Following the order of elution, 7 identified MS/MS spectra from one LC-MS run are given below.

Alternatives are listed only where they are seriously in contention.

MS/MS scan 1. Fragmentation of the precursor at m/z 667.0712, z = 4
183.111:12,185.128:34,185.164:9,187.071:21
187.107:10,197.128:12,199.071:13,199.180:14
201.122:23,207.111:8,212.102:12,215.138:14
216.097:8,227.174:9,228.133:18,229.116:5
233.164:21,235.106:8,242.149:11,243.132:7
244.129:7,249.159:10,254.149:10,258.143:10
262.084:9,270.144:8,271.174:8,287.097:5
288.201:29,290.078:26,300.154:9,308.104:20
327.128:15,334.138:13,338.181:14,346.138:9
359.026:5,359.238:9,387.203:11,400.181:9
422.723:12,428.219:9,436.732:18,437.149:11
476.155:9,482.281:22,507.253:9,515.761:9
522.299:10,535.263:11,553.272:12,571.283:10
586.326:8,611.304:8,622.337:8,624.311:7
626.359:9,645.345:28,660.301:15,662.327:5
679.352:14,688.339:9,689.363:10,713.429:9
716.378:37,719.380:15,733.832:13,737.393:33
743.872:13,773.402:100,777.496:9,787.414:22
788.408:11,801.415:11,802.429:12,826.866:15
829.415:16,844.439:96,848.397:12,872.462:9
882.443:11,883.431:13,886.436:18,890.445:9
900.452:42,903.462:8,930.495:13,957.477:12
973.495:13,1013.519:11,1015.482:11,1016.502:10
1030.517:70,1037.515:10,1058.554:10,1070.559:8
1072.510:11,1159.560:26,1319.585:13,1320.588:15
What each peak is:
m/z 288.201: y2
m/z 482.281: y3
m/z 645.345: y4
m/z 716.378: y5
m/z 773.402: y6
m/z 387.203: y6^2+
m/z 844.439: y7
m/z 422.723: y7^2+
m/z 1030.517: y8
m/z 515.761: y8^2+
m/z 1159.560: y9
m/z 1319.585: y10
m/z 660.301: y10^2+
m/z 733.832: y11^2+
m/z 826.866: y13^2+
m/z 185.128: b2
m/z 522.299: b5
m/z 737.393: b7
m/z 900.452: b8
m/z 1070.559: b10
m/z 271.174: y2-NH3
m/z 507.253: y8-NH3^2+
m/z 571.283: y9-H2O^2+
m/z 254.149: b3-H2O
m/z 719.380: b7-H2O
m/z 882.443: b8-H2O
m/z 883.431: b8-NH3
m/z 872.462: a8
m/z 183.111: int(IS-H2O)
m/z 187.071: int(GE)
m/z 201.122: int(IS)
m/z 207.111: int(AY-CO)
m/z 216.097: int(SQ)
m/z 235.106: int(AY)
m/z 262.084: int(C(+57.02)E-CO)
m/z 290.078: int(C(+57.02)E)
m/z 300.154: int(IGE)
m/z 308.104: int(FC(+57.02))
m/z 334.138: int(GEF)
m/z 338.181: int(SLH)
m/z 437.149: int(EFC(+57.02))
m/z 476.155: int(C(+57.02)EW)
m/z 1320.588: y10 13C
Plausible peptides: {"AISLHSQYIGEFC(+57.02)EWAGAYH(+57.02)LR": "90%"}
Calculated monoisotopic mass: 2664.2543 Da
Explained intensity: 59%
Neutral mass: 2664.256 Da

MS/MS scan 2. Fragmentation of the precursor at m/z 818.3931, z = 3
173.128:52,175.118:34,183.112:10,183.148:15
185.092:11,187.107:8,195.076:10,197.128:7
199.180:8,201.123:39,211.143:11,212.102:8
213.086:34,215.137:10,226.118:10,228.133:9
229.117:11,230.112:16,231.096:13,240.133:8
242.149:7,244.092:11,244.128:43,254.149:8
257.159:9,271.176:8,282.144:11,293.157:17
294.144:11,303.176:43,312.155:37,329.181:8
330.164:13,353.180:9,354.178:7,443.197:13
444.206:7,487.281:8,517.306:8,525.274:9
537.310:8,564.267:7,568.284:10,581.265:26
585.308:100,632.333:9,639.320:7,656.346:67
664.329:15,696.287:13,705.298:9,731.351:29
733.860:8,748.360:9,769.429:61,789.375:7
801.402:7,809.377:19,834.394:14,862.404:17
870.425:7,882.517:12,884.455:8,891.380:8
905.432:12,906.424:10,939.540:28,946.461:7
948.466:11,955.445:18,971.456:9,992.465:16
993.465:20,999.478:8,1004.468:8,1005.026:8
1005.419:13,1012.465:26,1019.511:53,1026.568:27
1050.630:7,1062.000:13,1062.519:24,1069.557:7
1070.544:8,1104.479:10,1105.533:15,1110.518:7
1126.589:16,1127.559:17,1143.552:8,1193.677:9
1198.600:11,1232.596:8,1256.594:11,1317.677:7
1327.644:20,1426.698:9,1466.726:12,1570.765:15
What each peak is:
m/z 175.118: y1
m/z 303.176: y3
m/z 581.265: y5
m/z 696.287: y6
m/z 809.377: y7
m/z 1019.511: y9
m/z 731.351: y13^2+
m/z 862.404: y15^2+
m/z 955.445: y16^2+
m/z 1012.465: y17^2+
m/z 1062.000: y18^2+
m/z 231.096: b2
m/z 330.164: b3
m/z 905.432: y8-NH3
m/z 213.086: b2-H2O
m/z 312.155: b3-H2O
m/z 525.274: b5-H2O
m/z 870.425: b15-NH3^2+
m/z 244.092: int(DGA)
m/z 443.197: int(DGRN)
Plausible peptides: {"ETVVNWFDGRNDPILDYDGAR isolated at M+1": "99%"}
Calculated monoisotopic mass: 2451.1455 Da
Explained intensity: 27%
Neutral mass: 2452.157 Da (M+1 peak)

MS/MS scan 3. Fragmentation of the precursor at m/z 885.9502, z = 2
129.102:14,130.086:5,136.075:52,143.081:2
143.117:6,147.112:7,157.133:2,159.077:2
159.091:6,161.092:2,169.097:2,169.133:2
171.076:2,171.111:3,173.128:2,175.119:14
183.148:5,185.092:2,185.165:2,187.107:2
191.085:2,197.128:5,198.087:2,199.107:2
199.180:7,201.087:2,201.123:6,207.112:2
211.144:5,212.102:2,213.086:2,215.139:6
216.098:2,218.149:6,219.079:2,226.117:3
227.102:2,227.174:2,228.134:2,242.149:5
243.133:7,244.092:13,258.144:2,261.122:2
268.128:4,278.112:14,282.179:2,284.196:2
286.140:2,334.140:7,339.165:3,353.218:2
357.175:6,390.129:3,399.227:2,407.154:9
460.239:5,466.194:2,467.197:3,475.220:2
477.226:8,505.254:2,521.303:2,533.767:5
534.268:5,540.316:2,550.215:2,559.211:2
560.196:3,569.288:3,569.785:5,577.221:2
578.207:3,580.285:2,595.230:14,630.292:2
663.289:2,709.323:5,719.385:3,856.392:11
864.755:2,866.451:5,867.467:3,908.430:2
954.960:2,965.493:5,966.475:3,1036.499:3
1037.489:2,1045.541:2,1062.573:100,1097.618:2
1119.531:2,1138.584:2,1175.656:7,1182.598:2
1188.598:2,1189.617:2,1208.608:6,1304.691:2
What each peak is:
m/z 175.119: y1
m/z 505.254: y4
m/z 719.385: y6
m/z 866.451: y7
m/z 1062.573: y9
m/z 1175.656: y10
m/z 1304.691: y11
m/z 466.194: b4
m/z 595.230: b5
m/z 1045.541: y9-NH3
m/z 171.076: b2-H2O
m/z 334.140: b3-H2O
m/z 577.221: b5-H2O
m/z 578.207: b5-NH3
m/z 161.092: a2
m/z 169.133: int(PV-CO)
m/z 183.148: int(IP-CO)
m/z 197.128: int(PV)
m/z 211.144: int(IP)
m/z 215.139: int(TI)
m/z 216.098: int(NE-CO)
m/z 243.133: int(EI)
m/z 244.092: int(NE)
m/z 278.112: int(YN)
m/z 339.165: int(NEI-H2O)
m/z 357.175: int(NEI)
m/z 407.154: int(YNE)
m/z 136.075: imm. Y
Plausible peptides: {"STYNEIPVFTIAQMR isolated at M+1": "99%"}
Calculated monoisotopic mass: 1768.8818 Da
Explained intensity: 56%
Neutral mass: 1769.886 Da (M+1 peak)

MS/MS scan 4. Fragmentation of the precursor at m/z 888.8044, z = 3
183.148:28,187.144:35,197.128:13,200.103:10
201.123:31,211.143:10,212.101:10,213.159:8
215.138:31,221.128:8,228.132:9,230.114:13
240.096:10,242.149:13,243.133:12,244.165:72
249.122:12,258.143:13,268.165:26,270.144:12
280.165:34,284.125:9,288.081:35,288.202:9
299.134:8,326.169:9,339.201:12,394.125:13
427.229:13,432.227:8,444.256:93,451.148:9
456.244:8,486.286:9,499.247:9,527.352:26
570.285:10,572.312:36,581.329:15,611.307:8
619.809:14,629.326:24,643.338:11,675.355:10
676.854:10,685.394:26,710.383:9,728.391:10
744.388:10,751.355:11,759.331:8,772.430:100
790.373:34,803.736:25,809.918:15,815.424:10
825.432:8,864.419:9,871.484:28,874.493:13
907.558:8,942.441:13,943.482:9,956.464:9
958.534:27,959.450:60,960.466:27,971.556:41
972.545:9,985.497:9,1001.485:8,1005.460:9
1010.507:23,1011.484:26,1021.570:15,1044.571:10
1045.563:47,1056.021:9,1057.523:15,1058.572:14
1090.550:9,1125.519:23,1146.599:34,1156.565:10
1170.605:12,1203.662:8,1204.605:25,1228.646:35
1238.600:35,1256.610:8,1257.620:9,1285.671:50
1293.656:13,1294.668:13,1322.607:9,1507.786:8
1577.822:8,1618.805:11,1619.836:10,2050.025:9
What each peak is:
m/z 444.256: y4
m/z 572.312: y5
m/z 685.394: y6
m/z 772.430: y7
m/z 871.484: y8
m/z 958.534: y9
m/z 1045.563: y10
m/z 1146.599: y11
m/z 1293.656: y12
m/z 1507.786: y14
m/z 432.227: b4
m/z 959.450: b10
m/z 1256.610: b13
m/z 427.229: y4-NH3
m/z 942.441: b10-NH3
m/z 1238.600: b13-H2O
m/z 270.144: int(PAT)
m/z 339.201: int(LQP)
m/z 1257.620: b13 13C
m/z 1294.668: y12 13C
Plausible peptides: {"VFGQLEGGGNPVTIFTSSVSLQPATR isolated at M+2": "99%"}
Calculated monoisotopic mass: 2661.3762 Da
Explained intensity: 32%
Neutral mass: 2663.391 Da (M+2 peak)

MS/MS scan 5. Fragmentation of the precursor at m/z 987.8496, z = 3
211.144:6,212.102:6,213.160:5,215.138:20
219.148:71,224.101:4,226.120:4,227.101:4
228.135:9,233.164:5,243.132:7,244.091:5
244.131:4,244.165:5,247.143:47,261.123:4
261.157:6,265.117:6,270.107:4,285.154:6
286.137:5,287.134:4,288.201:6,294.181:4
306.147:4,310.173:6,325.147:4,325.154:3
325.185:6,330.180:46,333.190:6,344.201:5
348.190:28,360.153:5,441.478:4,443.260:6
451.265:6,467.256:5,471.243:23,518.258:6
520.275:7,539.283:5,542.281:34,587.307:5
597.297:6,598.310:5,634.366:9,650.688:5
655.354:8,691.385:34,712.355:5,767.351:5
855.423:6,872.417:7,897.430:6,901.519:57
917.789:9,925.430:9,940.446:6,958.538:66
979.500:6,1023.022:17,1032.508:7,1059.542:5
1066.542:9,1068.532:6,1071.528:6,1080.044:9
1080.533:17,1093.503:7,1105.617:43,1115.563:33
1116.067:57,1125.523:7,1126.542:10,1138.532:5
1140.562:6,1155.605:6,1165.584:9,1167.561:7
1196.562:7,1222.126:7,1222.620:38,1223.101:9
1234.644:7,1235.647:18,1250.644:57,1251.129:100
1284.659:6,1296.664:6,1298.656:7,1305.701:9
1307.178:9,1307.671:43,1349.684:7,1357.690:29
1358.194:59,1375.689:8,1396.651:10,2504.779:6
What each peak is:
m/z 634.366: y5
m/z 691.385: y6
m/z 901.519: y8
m/z 451.265: y8^2+
m/z 958.538: y9
m/z 1105.617: y10
m/z 1234.644: y11
m/z 1305.701: y12
m/z 1023.022: y18^2+
m/z 1080.044: y19^2+
m/z 1115.563: y20^2+
m/z 1222.126: y22^2+
m/z 1250.644: y23^2+
m/z 1307.178: y24^2+
m/z 1357.690: y25^2+
m/z 247.143: b2
m/z 348.190: b3
m/z 1284.659: b12
m/z 1071.528: y19-NH3^2+
m/z 1298.656: y24-NH3^2+
m/z 330.180: b3-H2O
m/z 443.260: b4-H2O
m/z 855.423: b16-NH3^2+
m/z 219.148: a2
m/z 211.144: int(PI)
m/z 212.102: int(NP)
m/z 215.138: int(TI)
m/z 233.164: int(IF-CO)
m/z 243.132: int(EL)
m/z 261.157: int(IF)
m/z 285.154: int(IGN)
m/z 325.185: int(GPIG)
m/z 467.256: int(PIGAQ)
m/z 1116.067: y20^2+ 13C
m/z 1222.620: y22^2+ 13C
m/z 1235.647: y11 13C
m/z 1307.671: y24^2+ 13C
m/z 1358.194: y25^2+ 13C
Plausible peptides: {"FVTIGNVANPRDELEAEFGPIGAQIFR isolated at M+1": "95%"}
Calculated monoisotopic mass: 2959.5192 Da
Explained intensity: 63%
Neutral mass: 2960.527 Da (M+1 peak)

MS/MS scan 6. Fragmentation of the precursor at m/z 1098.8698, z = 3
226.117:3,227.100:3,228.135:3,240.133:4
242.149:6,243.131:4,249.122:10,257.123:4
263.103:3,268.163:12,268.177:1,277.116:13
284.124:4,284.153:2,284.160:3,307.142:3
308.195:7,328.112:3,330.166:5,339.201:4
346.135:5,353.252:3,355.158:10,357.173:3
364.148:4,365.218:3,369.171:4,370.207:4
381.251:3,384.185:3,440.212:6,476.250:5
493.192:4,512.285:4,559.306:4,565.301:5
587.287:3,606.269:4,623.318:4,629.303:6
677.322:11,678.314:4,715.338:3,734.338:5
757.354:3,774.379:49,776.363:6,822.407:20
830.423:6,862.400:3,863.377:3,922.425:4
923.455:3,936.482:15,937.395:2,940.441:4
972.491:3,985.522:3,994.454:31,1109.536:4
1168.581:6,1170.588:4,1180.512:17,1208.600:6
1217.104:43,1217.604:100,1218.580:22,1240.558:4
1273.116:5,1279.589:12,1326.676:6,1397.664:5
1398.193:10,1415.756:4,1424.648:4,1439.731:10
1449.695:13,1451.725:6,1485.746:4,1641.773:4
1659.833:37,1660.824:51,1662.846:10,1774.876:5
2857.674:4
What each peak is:
m/z 565.301: y4
m/z 822.407: y6
m/z 994.454: y8
m/z 1180.512: y10
m/z 1279.589: y11
m/z 1449.695: y13
m/z 1659.833: y15
m/z 830.423: y15^2+
m/z 1774.876: y16
m/z 1168.581: y21^2+
m/z 1217.104: y22^2+
m/z 277.116: b2
m/z 364.148: b3
m/z 493.192: b4
m/z 606.269: b5
m/z 734.338: b7
m/z 862.400: b8
m/z 677.322: y5-NH3
m/z 346.135: b3-H2O
m/z 1208.600: b12-H2O
m/z 249.122: a2
m/z 242.149: int(LGA)
m/z 257.123: int(GAQ)
m/z 268.163: int(PLG)
m/z 308.195: int(PPL)
m/z 330.166: int(SEL)
m/z 365.218: int(PPLG)
m/z 370.207: int(LGAQ)
m/z 381.251: int(PLGL)
m/z 512.285: int(PPLGF)
m/z 1217.604: y22^2+ 13C
m/z 1660.824: y15 13C
Plausible peptides: {"FESELGAQPPLGFFDPLGLVADGDQEKFDR": "99%"}
Calculated monoisotopic mass: 3293.5881 Da
Explained intensity: 61%
Neutral mass: 3293.588 Da
Cleavage: one end was not made by the enzyme

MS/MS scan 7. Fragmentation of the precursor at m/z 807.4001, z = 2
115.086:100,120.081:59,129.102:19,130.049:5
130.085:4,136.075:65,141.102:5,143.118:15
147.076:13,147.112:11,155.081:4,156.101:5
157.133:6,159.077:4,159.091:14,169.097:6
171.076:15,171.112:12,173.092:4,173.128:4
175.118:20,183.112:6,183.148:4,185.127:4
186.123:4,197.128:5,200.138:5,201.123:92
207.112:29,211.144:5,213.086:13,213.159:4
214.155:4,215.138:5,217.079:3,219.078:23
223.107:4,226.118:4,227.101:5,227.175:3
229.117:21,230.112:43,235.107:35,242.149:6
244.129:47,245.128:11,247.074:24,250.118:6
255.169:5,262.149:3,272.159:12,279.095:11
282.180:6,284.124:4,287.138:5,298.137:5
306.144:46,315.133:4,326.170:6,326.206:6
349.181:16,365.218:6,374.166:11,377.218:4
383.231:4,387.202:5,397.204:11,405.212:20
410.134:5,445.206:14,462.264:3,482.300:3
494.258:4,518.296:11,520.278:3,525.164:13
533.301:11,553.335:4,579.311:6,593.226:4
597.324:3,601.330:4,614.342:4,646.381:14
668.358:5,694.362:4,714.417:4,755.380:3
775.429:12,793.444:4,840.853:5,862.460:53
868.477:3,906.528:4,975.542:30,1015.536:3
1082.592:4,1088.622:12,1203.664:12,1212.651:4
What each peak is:
m/z 175.118: y1
m/z 262.149: y2
m/z 349.181: y3
m/z 462.264: y4
m/z 533.301: y5
m/z 646.381: y6
m/z 775.429: y7
m/z 862.460: y8
m/z 975.542: y9
m/z 1088.622: y10
m/z 1203.664: y11
m/z 247.074: b2
m/z 410.134: b3
m/z 525.164: b4
m/z 219.078: a2
m/z 272.159: int(AIS)
m/z 136.075: imm. Y
Plausible peptides: {"DMYDLISELAISSR isolated at M+1": "99%"}
Calculated monoisotopic mass: 1611.7814 Da
Explained intensity: 26%
Neutral mass: 1612.786 Da (M+1 peak)

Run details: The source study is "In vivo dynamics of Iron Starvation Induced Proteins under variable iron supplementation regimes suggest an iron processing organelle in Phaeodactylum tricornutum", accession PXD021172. The sample originates from Phaeodactylum tricornutum. Sample details: material: cells. Cleaved with trypsin. The peptides were measured on Q Exactive Plus.